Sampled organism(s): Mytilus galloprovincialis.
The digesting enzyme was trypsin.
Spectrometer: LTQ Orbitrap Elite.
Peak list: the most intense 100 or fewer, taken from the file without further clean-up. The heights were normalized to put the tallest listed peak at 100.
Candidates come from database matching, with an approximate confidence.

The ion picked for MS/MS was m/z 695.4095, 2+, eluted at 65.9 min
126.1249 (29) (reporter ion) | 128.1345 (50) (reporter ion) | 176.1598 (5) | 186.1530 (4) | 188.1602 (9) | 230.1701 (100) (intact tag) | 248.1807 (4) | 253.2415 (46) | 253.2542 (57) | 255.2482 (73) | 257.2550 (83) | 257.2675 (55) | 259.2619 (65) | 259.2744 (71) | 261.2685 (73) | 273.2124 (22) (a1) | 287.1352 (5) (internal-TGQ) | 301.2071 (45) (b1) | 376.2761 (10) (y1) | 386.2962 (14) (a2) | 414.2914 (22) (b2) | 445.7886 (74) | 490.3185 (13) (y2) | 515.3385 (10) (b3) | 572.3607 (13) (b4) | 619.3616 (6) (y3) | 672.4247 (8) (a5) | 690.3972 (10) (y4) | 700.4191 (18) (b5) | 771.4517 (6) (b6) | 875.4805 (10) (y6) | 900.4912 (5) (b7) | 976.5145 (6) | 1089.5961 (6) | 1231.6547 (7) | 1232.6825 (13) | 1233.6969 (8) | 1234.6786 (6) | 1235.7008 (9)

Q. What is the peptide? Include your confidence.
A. {"(+229.16)-AITGQAENK(+229.16)": "99%"}

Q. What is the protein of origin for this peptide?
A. Transcription factor BTF3 (MGAL_10B036827, A0A8B6DZY1), residues 84 to 92; number of other genes with the same peptide: 1.